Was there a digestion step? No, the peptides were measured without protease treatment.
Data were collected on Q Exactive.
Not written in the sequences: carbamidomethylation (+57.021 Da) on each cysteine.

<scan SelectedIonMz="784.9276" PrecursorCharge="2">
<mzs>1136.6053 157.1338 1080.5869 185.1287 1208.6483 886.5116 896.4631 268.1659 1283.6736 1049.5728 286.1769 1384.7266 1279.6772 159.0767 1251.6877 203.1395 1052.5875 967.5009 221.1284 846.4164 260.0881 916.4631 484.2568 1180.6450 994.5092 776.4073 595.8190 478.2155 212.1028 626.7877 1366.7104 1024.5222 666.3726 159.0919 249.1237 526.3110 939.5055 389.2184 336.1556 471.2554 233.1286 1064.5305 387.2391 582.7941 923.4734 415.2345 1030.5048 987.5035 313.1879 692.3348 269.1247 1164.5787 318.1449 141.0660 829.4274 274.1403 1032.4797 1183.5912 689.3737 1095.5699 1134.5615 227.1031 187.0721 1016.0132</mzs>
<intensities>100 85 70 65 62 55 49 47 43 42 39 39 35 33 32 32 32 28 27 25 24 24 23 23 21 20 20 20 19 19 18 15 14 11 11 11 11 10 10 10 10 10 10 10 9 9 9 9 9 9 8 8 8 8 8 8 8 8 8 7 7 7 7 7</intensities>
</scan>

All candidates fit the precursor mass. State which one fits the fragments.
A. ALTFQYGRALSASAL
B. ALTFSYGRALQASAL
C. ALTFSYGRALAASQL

The answer is ALTFSYGRALQASAL, option B.

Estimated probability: 99%
Annotation: [(141.0660, "internal-AS-H2O"), (157.1338, "a2"), (159.0767, "internal-AS"), (185.1287, "b2"), (203.1395, "y2"), (221.1284, "internal-TF-CO"), (249.1237, "internal-TF"), (268.1659, "b3-H2O"), (286.1769, "b3"), (313.1879, "internal-ALQ"), (318.1449, "internal-TFS-H2O"), (336.1556, "internal-TFS"), (415.2345, "b4-H2O"), (471.2554, "y5-H2O"), (484.2568, "b9(2+)"), (595.8190, "b11-H2O(2+)"), (776.4073, "prec-NH3(2+)"), (886.5116, "y9"), (896.4631, "b8"), (939.5055, "a9"), (967.5009, "b9"), (1049.5728, "y10"), (1052.5875, "a10"), (1080.5869, "b10"), (1136.6053, "y11"), (1180.6450, "a11"), (1208.6483, "b11"), (1251.6877, "a12"), (1279.6772, "b12"), (1283.6736, "y12"), (1366.7104, "b13"), (1384.7266, "y13")]